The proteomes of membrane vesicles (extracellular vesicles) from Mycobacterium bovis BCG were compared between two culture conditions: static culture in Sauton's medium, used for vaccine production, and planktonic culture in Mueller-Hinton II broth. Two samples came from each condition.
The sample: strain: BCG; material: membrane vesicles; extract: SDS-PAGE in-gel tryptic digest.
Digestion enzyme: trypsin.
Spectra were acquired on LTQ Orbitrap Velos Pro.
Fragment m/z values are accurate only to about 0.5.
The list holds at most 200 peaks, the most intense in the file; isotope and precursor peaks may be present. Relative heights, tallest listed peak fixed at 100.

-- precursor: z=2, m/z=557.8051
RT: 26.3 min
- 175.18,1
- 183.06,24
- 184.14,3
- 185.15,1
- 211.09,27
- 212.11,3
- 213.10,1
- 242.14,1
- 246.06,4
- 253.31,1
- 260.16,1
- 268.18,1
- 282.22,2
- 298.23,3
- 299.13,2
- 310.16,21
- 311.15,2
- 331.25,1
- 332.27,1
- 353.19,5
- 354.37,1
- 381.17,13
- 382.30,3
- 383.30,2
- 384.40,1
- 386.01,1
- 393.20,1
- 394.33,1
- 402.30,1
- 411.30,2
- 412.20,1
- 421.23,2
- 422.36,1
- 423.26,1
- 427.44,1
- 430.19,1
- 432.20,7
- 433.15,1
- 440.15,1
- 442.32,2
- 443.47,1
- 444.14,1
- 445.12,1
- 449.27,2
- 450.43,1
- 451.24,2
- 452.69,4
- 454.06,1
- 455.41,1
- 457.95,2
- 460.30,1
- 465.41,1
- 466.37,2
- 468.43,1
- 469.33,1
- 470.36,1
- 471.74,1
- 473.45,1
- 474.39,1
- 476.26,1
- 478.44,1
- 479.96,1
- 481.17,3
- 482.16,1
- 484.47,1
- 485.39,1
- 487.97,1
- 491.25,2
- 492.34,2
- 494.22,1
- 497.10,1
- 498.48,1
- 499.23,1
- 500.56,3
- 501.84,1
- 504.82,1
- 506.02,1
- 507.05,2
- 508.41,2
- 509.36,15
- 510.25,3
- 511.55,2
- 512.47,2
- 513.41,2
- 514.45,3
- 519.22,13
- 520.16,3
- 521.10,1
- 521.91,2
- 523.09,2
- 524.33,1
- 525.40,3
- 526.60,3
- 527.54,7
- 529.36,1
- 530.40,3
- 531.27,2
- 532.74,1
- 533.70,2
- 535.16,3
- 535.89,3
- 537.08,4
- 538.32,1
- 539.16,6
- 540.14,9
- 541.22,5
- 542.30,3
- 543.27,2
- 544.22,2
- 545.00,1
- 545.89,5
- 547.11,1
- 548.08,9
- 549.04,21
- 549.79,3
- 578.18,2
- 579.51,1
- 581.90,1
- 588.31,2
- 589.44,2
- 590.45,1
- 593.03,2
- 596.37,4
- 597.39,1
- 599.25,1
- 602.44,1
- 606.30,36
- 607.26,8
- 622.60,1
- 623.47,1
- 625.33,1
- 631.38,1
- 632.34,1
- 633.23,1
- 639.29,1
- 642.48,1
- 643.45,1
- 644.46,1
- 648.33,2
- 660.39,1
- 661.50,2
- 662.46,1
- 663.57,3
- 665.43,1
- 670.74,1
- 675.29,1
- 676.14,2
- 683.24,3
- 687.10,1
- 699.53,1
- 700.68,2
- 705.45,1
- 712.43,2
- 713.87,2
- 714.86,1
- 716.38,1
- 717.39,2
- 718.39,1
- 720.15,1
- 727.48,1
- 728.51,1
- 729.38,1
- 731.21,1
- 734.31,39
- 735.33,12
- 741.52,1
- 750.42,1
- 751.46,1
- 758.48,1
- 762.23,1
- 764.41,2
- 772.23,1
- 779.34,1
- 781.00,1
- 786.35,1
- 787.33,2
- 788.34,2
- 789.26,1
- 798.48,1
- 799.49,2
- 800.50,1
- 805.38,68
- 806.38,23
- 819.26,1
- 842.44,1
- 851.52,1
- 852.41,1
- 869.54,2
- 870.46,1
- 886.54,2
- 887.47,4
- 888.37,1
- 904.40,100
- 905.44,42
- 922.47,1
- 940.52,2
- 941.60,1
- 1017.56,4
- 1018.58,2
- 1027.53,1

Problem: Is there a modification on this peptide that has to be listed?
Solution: None.

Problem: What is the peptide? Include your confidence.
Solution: PIVAQSSWAR
Probability correct: 99%

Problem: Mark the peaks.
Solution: 246.06 (y2) | 432.20 (y3) | 519.22 (y4) | 606.30 (y5) | 734.31 (y6) | 805.38 (y7) | 904.40 (y8) | 452.69 (y8^2) | 1017.56 (y9) | 211.09 (b2) | 310.16 (b3) | 381.17 (b4) | 596.37 (b6) | 683.24 (b7) | 940.52 (b9) | 887.47 (y8-NH3) | 491.25 (b5-H2O) | 492.34 (b5-NH3) | 183.06 (a2) | 353.19 (a4) | 509.36 (b5 or y9^2) | 549.04 (p-H2O^2) | 382.30 (b4 isotope) | 433.15 (y3 isotope) | 520.16 (y4 isotope) | 597.39 (b6 isotope) | 607.26 (y5 isotope) | 735.33 (y6 isotope) | 806.38 (y7 isotope) | 888.37 (y8-NH3 isotope) | 905.44 (y8 isotope) | 941.60 (b9 isotope) | 1018.58 (y9 isotope)

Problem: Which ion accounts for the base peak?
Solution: For m/z 904.40, the assignment is y8: the last 8 residues (VAQSSWAR), charge 1+.

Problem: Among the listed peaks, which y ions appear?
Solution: y2, y3, y4, y5, y6, y7, y8 and y9.

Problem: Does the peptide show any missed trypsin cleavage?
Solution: No missed cleavages.

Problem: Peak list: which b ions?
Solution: b2, b3, b4, b6, b7 and b9.